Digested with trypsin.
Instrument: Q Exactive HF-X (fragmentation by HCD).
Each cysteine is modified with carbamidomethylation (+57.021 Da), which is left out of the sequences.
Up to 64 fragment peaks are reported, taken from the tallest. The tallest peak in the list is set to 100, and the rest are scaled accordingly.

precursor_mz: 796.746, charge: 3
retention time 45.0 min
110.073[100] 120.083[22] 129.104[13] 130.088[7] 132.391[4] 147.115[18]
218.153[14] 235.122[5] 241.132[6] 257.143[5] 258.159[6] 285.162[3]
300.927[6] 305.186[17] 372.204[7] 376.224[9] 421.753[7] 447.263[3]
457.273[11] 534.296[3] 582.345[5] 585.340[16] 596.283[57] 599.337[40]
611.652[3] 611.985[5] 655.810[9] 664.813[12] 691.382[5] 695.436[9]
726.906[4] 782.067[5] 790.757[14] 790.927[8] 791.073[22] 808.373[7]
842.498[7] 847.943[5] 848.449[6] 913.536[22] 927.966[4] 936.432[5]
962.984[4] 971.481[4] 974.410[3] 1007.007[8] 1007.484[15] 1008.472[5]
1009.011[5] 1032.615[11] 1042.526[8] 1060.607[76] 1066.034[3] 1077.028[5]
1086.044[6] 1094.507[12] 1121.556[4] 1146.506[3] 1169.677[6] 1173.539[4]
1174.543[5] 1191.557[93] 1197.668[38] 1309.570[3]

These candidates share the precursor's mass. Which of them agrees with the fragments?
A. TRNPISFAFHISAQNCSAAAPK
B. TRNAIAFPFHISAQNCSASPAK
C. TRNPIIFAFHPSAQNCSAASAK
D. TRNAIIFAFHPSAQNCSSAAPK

C, i.e. TRNPIIFAFHPSAQNCSAASAK.

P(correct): 0.99
Fragment ions: 147.115 (y(1)) | 218.153 (y(2)) | 305.186 (y(3)) | 376.224 (y(4)) | 447.263 (y(5)) | 534.296 (y(6)) | 808.373 (y(8)) | 936.432 (y(9)) | 1094.507 (y(11)) | 1191.557 (y(12)) | 596.283 (y(12)++) | 664.813 (y(13)++) | 1009.011 (y(19)++) | 1066.034 (y(20)++) | 258.159 (b(2)) | 372.204 (b(3)) | 582.345 (b(5)) | 842.498 (b(7)) | 421.753 (b(7)++) | 913.536 (b(8)) | 457.273 (b(8)++) | 1060.607 (b(9)) | 1197.668 (b(10)) | 599.337 (b(10)++) | 691.382 (b(12)++) | 726.906 (b(13)++) | 790.927 (b(14)++) | 927.966 (b(16)++) | 971.481 (b(17)++) | 1007.007 (b(18)++) | 1042.526 (b(19)++) | 1086.044 (b(20)++) | 1121.556 (b(21)++) | 129.104 (y(1)-H2O) | 130.088 (y(1)-NH3) | 1173.539 (y(12)-H2O) | 655.810 (y(13)-H2O++) | 241.132 (b(2)-NH3) | 1077.028 (b(20)-H2O++) | 1032.615 (a(9)) | 1169.677 (a(10)) | 791.073 (parent-NH3+++) | 235.122 (internal HP) | 110.073 (imm(H)) | 120.083 (imm(F)) | 1174.543 (y(12)-H2O iso1)